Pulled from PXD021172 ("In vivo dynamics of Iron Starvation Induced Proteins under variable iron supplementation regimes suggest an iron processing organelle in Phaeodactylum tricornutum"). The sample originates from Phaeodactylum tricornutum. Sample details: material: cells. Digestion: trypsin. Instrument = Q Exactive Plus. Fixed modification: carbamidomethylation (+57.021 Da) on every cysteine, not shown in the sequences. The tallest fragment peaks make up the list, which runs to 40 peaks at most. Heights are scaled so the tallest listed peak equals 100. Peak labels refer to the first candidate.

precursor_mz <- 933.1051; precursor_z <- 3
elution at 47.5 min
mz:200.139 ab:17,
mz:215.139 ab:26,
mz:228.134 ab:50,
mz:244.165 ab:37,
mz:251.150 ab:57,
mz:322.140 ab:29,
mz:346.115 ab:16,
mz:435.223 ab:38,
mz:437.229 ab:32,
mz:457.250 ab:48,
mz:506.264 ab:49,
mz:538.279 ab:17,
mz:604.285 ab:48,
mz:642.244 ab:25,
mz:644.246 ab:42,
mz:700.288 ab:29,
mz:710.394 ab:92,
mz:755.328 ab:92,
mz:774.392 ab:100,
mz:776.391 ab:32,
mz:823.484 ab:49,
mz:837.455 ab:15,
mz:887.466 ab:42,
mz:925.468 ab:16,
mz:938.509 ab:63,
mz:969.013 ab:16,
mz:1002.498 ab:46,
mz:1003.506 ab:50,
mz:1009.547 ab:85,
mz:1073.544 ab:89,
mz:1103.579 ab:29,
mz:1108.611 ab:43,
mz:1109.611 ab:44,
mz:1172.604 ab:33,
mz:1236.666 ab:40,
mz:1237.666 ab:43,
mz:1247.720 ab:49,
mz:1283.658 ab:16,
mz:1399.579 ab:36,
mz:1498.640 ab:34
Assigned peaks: 457.250 is y5, 604.285 is y6 +M[Oxidation], 774.392 is y8 +GI, 887.466 is y9 +I, 1002.498 is y10 +D, 1073.544 is y11 +A, 1172.604 is y12 +V, 251.150 is b2 +IH, 437.229 is b3 +W, 538.279 is b4 +T, 755.328 is b6 +GC, 710.394 is y8-CH4SO, 938.509 is y10-CH4SO, 1009.547 is y11-CH4SO, 1108.611 is y12-CH4SO, 1236.666 is y13-CH4SO, 346.115 is internal CGQ, 644.246 is internal PNSCGQ, 1003.506 is y10 M+1, 1109.611 is y12-CH4SO M+1, 1237.666 is y13-CH4SO M+1
Possible peptides:
* IHWTGCPNSCGQVQVADIGIM[Oxidation]GGPAR, 0.90
Precursor error: +1.4 ppm; Explained intensity: 65%; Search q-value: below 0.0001; Species: Phaeodactylum tricornutum; Neutral mass: 2796.293 Da